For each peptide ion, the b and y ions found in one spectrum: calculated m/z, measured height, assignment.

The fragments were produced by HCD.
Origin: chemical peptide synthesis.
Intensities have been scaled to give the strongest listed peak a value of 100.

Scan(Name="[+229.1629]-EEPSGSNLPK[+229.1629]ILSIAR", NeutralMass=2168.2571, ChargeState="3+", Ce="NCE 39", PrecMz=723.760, mz=[488.255,175.119,841.512,563.879,359.213,930.437,749.419,1126.751,906.019,998.080,446.272,620.421,1043.521,559.356,729.362,862.503,246.156,805.961,672.340,816.394,792.985,720.959,962.561,585.308,677.443,1029.698], RelativeIntensity=[100.0,83.0,70.0,69.0,63.0,40.0,37.0,32.0,28.0,21.0,18.0,18.0,17.0,15.0,14.0,13.0,12.0,12.0,11.0,9.0,7.0,5.0,5.0,4.0,4.0,3.0], ion=["b2","y1","y14++","y8++","b1","b7","b10++","y8","b13++","b15++","y4","y9++","b8","y5","b5","b12++","y2","b11++","b4","b6","y13++","y11++","b14++","b3","y10++","y7"])

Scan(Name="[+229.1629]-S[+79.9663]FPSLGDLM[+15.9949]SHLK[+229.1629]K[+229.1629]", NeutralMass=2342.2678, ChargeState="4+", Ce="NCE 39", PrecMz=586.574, mz=[535.858,492.342,423.812,367.270,376.276,609.376,751.942,728.322,1013.454,328.564,444.281,544.237,397.169,357.574,406.586,665.918,501.630,723.431,600.687,808.484,852.000,482.623,539.325,898.427,841.406,846.618,1126.538], RelativeIntensity=[100.0,64.0,50.0,32.0,26.0,25.0,20.0,19.0,19.0,17.0,17.0,16.0,15.0,10.0,10.0,10.0,8.0,7.0,6.0,4.0,4.0,3.0,3.0,3.0,2.0,2.0,2.0], ion=["y5++","y4++","y3++","y2++","y1","y6++","y9++","b4","b7","y4+++","y7+++","b2","b1","y5+++","y6+++","y7++","y9+++","y8++","y12+++","y10++","y11++","y8+++","y10+++","b6","b5","y3","b8"])

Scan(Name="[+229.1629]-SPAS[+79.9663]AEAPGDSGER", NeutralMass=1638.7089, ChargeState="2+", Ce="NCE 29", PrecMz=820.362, mz=[448.215,317.202,788.353,717.316,988.433,923.407,175.119,852.370,1192.508,485.292,917.396,1323.521], RelativeIntensity=[100.0,72.0,42.0,37.0,32.0,20.0,19.0,15.0,14.0,8.0,7.0,5.0], ion=["y4","b1","y8","y7","y10","b7","y1","b6","b10","b3","y9","y13"])

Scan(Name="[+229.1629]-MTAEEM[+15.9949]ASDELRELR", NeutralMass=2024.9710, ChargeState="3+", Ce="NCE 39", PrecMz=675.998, mz=[288.203,175.119,408.240,662.338,343.719,791.381,533.295,361.211,462.258,417.246,544.788,465.754,509.270,815.473,686.431,287.177,618.306,869.895,930.500,938.416,1017.532,782.867], RelativeIntensity=[100.0,68.0,65.0,63.0,51.0,44.0,42.0,27.0,24.0,14.0,14.0,11.0,6.0,6.0,5.0,4.0,2.0,2.0,2.0,2.0,2.0,1.0], ion=["y2","y1","y6++","b4","y5++","b5","b3","b1","b2","y3","y9++","y7++","y8++","y6","y5","y4++","y10++","b13++","y7","b6","y8","y13++"])

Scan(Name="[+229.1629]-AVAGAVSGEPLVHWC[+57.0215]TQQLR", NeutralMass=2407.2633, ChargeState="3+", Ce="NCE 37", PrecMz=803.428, mz=[971.536,991.478,599.371,1128.537,698.440,805.398,564.772,842.493,175.119,400.276,528.334,785.472,301.207,1227.605,471.313,1437.742,1181.673,645.368,719.375,1280.741,544.320,288.203,709.404,1068.589,1340.689,416.262,614.306,882.459,1117.583,1710.838,670.848,802.443,812.407,969.486,1061.041,1623.806,496.243], RelativeIntensity=[100.0,94.0,90.0,75.0,63.0,57.0,36.0,27.0,26.0,26.0,26.0,26.0,24.0,21.0,20.0,19.0,16.0,15.0,15.0,11.0,10.0,7.0,7.0,7.0,6.0,5.0,4.0,3.0,3.0,3.0,2.0,2.0,2.0,2.0,2.0,2.0,1.0], ion=["b9","y7","b5","y8","b6","y6","y8++","b8","y1","b2","b4","b7","b1","y9","b3","y11","b11","y5","y11++","b12","y4","y2","b13++","b10","y10","y3","y9++","b15++","b19++","y14","y10++","b14++","y13++","y17++","b18++","y13","y7++"])

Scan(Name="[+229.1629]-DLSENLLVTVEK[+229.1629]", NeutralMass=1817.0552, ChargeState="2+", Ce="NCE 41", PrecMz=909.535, mz=[345.197,788.399,376.276,901.483,674.356,505.318,705.434,458.281,1014.567,545.313,604.387,804.503,1113.635,1030.671,1214.683,1144.714,1360.788], RelativeIntensity=[100.0,96.0,59.0,59.0,42.0,36.0,36.0,35.0,35.0,32.0,20.0,19.0,11.0,3.0,3.0,2.0,1.0], ion=["b1","b5","y1","b6","b4","y2","y4","b2","b7","b3","y3","y5","b8","y7","b9","y8","y10"])

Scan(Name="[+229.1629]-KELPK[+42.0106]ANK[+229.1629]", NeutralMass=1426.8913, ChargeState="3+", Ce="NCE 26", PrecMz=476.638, mz=[414.761,600.392,561.356,487.308,490.319,376.276,471.303,731.461,828.514,469.797,434.279,366.234,349.226,867.550], RelativeIntensity=[100.0,54.0,32.0,22.0,21.0,9.0,7.0,6.0,6.0,5.0,4.0,3.0,2.0,1.0], ion=["y5++","b3","y3","b2","y2","y1","y6++","y4","y5","b6++","b5++","y4++","b4++","b5"])

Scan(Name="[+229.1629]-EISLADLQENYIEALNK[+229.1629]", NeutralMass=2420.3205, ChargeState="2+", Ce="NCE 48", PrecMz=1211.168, mz=[359.213,559.329,858.477,472.297,672.413,376.276,490.319,743.450,603.403,674.440,971.561,803.482,1099.620,1228.662], RelativeIntensity=[100.0,52.0,50.0,41.0,19.0,16.0,13.0,12.0,7.0,6.0,6.0,3.0,3.0,1.0], ion=["b1","b3","b6","b2","b4","y1","y2","b5","y3","y4","b7","y5","b8","b9"])

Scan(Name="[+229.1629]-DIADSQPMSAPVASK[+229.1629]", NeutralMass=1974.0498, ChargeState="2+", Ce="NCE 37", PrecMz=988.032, mz=[644.345,730.466,345.197,859.436,534.345,1116.628,463.308,458.281,376.276,529.318,731.377,801.503,888.535,1174.561,1087.529,1245.598,1331.719,956.489,1019.576,633.413,1244.687,1441.719,1446.746,1517.783], RelativeIntensity=[100.0,94.0,71.0,59.0,45.0,42.0,39.0,35.0,30.0,28.0,23.0,20.0,17.0,9.0,8.0,8.0,7.0,6.0,5.0,4.0,2.0,2.0,2.0,2.0], ion=["b4","y5","b1","b6","y3","y9","y2","b2","y1","b3","b5","y6","y7","b9","b8","b10","y11","b7","y8","y4","y10","b12","y12","y13"])

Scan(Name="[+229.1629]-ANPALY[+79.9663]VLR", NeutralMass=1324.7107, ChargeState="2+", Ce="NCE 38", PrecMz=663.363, mz=[415.250,175.119,301.207,911.475,696.424,583.340,939.454,1025.518,1038.522,1151.606,288.203,743.385,814.422,630.301,512.303], RelativeIntensity=[100.0,98.0,63.0,61.0,51.0,44.0,31.0,19.0,18.0,17.0,16.0,10.0,10.0,9.0,7.0], ion=["b2","y1","b1","y7","b5","b4","b6","y8","b7","b8","y2","y5","y6","y4","b3"])